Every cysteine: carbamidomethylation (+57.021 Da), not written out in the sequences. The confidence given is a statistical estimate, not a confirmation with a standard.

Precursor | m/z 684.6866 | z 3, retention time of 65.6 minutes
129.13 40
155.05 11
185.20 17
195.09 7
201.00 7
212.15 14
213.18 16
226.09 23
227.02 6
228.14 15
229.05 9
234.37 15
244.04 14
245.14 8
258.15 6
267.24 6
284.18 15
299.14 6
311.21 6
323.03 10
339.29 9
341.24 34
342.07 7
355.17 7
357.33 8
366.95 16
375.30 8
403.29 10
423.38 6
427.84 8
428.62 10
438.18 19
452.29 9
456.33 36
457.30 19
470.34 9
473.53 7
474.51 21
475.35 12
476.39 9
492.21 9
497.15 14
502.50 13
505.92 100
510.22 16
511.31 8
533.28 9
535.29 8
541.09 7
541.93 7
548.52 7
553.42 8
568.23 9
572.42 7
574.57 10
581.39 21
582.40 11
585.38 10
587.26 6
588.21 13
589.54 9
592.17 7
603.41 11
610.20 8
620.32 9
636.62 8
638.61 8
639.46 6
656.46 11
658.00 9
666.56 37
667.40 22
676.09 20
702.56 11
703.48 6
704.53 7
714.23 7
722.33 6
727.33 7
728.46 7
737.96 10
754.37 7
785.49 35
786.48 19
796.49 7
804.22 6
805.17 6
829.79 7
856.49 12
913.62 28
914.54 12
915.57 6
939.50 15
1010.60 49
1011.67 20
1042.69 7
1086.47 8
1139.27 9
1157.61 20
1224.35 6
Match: VKFVVEPNEPGAGFAFESK, probability 99%
Modifications: none
Calculated monoisotopic mass: 2051.0364 Da
Intensity explained: 37%
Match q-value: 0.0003
Species: Methylorubrum extorquens
Precursor neutral mass: 2051.038 Da
Marked peaks: y_1-H2O at 129.13; b_2 at 228.14; y_2 at 234.37; b_3-H2O at 357.33; b_3 at 375.30; b_4-H2O at 456.33; b_4 at 474.51; y_10²⁺ at 505.92; y_4 at 510.22; y_5 at 581.39; y_13²⁺ at 676.09; b_6 at 702.56; b_6 M+1 at 703.48; y_7 at 785.49; y_7 M+1 at 786.48; y_8 at 856.49; b_8 or y_9 at 913.62; y_10 at 1010.60; y_10 M+1 at 1011.67; b_9 at 1042.69

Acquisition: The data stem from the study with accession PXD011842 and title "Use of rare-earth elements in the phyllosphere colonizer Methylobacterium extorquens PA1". Sample from Methylorubrum extorquens PA1. Experimental condition: strain: PA1; material: bacterial cells. Peptides were generated by digestion with trypsin. Run on Orbitrap Fusion, fragmented with HCD. Low-resolution MS/MS; allow 0.5 m/z on fragment masses.